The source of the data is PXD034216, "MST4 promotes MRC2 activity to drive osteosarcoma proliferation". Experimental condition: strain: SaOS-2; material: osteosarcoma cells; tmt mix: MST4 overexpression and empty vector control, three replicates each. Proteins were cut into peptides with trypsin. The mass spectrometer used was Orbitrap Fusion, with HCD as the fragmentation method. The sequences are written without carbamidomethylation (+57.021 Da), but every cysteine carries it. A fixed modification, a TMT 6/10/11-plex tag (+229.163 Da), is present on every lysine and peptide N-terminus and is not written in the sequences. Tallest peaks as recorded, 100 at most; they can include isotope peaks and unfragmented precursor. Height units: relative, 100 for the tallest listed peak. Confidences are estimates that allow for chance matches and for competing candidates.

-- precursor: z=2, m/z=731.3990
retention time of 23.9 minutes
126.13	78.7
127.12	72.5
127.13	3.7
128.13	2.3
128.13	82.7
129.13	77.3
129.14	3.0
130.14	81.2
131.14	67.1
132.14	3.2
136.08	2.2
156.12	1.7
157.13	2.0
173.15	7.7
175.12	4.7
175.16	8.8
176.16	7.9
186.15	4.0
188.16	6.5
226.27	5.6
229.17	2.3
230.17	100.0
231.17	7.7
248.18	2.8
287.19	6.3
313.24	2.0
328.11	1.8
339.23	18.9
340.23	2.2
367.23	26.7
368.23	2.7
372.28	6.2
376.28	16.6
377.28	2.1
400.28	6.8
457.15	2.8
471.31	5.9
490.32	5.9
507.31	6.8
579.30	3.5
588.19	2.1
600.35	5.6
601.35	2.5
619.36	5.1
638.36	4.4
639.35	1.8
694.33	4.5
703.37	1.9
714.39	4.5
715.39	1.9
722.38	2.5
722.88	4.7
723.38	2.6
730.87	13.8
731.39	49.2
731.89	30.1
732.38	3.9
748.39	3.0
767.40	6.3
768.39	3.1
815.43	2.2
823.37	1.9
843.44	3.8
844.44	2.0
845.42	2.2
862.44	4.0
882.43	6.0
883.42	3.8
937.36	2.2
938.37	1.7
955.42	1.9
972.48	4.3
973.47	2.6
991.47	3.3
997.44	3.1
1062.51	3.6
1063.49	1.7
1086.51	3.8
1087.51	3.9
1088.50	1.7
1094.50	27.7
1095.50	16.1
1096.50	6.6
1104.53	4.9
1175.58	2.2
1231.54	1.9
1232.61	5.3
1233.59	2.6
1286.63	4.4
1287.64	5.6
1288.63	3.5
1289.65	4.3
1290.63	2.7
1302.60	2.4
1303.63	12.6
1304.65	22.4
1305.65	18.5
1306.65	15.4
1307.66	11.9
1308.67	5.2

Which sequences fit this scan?
GLAENEENK (99%)

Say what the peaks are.
reporter ion at 126.13; reporter ion at 127.12; reporter ion at 127.13; reporter ion at 128.13; reporter ion at 128.13; reporter ion at 129.13; reporter ion at 129.14; reporter ion at 130.14; reporter ion at 131.14; reporter ion+i at 132.14; whole tag at 230.17; whole tag+i at 231.17; b1 at 287.19; a2 at 372.28; y1 at 376.28; y1+i at 377.28; b2 at 400.28; b3 at 471.31; y2 at 490.32; y8-H2O(2+) at 579.30; b4 at 600.35; y3-H2O at 601.35; y3 at 619.36; b5 at 714.39; b5+i at 715.39; parent-H2O(2+) at 722.38; parent-NH3(2+) at 722.88; parent-NH3(2+)+i at 723.38; y4 at 748.39; b6 at 843.44; b6+i at 844.44; y5-NH3 at 845.42; y5 at 862.44; b7 at 972.48; y6-H2O at 973.47; y6 at 991.47; y7 at 1062.51; b8 at 1086.51; b8+i at 1087.51; b8+2i at 1088.50

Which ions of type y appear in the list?
y1, y2, y3, y4, y5, y6 and y7.

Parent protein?
Membralin (TMEM259, Q4ZIN3), residues 272 to 280.

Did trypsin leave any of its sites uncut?
It has none.

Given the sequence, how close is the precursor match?
With a calculated m/z of 731.4011, the error comes to -2.9 ppm.